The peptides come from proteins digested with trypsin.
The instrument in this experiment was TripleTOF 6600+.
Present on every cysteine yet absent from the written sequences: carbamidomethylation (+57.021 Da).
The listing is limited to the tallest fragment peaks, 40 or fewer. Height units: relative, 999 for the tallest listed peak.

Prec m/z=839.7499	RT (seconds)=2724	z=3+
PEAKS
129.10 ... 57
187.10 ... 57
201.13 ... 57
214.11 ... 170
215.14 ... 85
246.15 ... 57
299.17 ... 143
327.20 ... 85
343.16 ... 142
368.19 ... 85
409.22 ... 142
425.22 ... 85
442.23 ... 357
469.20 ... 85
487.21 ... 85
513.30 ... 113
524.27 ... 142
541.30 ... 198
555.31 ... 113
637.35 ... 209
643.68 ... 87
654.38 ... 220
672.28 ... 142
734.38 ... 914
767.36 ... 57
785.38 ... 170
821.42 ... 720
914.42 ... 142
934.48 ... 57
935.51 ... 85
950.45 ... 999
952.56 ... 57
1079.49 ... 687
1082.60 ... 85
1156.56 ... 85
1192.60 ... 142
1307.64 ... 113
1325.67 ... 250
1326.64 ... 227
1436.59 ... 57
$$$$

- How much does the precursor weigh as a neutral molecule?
  Computed: 2516.228 Da. Method: (m/z − 1.00728) × 3.

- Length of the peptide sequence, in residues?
  It contains 22 residues.

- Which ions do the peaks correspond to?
  y2 = 246.15, y3 = 409.22, y6 = 734.38, y7 = 821.42, y8 = 950.45, y9 = 1079.49, y10 = 1192.60, b2 = 214.11, b3 = 327.20, b4 = 442.23, b5 = 541.30, b6 = 654.38, b9 = 952.56, b12 = 1325.67, b5-NH3 = 524.27, b6-NH3 = 637.35, b9-NH3 = 935.51, b12-H2O = 1307.64, internal-IGQ = 299.17

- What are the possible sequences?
  #1 VNLDVIGQLEEDLEESPLDYAR - firm, 99%

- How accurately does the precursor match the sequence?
  Against the calculated m/z of 839.7500, the error is -0.1 ppm.

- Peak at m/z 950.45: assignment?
  The ion y8 gives the peak at m/z 950.45; it corresponds to the last 8 residues (ESPLDYAR), charge 1+.

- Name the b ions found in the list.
  b2, b3, b4, b5, b6, b9 and b12.